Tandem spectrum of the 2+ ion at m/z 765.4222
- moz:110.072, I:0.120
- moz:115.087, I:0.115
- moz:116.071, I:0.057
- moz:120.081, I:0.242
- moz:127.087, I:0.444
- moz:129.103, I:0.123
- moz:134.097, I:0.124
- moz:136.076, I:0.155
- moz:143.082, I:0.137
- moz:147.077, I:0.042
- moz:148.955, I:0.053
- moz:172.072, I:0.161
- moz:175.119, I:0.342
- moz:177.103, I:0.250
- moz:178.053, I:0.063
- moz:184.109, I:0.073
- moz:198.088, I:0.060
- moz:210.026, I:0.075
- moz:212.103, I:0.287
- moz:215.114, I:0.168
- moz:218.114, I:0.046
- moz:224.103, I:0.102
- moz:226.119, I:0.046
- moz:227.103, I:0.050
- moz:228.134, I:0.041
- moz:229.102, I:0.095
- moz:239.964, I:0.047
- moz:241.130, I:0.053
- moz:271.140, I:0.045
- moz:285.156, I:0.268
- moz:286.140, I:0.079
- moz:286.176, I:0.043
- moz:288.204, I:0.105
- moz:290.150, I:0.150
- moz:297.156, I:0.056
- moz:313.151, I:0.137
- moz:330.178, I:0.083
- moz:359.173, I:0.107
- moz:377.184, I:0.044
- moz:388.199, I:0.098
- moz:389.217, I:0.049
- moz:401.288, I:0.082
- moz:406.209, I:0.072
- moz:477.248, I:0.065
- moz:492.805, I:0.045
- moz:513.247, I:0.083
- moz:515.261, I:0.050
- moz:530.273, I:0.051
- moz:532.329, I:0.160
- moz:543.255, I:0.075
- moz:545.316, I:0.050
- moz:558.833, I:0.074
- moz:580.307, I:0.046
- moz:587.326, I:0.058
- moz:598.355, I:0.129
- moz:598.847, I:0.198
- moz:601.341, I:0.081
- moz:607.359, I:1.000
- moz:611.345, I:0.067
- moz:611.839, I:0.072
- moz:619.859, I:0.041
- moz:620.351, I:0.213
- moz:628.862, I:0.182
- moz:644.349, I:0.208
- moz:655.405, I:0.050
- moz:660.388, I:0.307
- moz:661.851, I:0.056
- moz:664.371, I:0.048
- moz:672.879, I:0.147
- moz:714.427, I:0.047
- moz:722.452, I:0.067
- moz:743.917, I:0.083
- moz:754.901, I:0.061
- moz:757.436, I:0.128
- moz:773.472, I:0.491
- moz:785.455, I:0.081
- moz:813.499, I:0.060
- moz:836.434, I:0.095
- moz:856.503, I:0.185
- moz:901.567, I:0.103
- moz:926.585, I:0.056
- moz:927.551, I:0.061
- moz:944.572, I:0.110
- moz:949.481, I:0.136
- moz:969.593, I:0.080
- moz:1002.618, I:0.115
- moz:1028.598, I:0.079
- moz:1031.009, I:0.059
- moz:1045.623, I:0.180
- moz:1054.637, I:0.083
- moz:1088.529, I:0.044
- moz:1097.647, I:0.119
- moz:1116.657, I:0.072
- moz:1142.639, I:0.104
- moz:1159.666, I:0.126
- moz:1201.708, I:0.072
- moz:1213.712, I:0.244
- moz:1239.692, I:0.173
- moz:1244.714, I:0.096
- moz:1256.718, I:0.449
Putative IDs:
* AAMPNTK[+43.0058]LQMLLR, probability 90%
Elemental formula: C65H116N20O18S2
Error: +5.3 ppm
Intensity explained: 29%
Bond coverage: 11 of 12
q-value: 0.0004
Protein: Pyruvate carboxylase, subunit B (pycB, A0A0S4KV09)
Location: 112-124
Protein's organism: Candidatus Nitrospira
Neutral mass: 1528.830 Da
Order not shown by the fragments: none
Marked peaks: [(773.472, "y6"), (1256.718, "y10"), (175.119, "y1"), (660.388, "y5"), (620.351, "y10-NH3++"), (628.862, "y10++"), (1045.623, "y8"), (1239.692, "y10-NH3"), (532.329, "y4"), (313.151, "int PNT"), (143.082, "b2"), (1159.666, "y9"), (115.087, "a2"), (944.572, "y7"), (288.204, "y2"), (1142.639, "y9-NH3"), (401.288, "y3"), (1028.598, "y8-NH3"), (927.551, "y7-NH3"), (619.859, "y10-H2O++")]

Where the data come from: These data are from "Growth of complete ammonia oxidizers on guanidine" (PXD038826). The sample material stems from Candidatus Nitrospira inopinata. The protease used was trypsin. Instrument used: Q Exactive HF. Fragmentation used: HCD.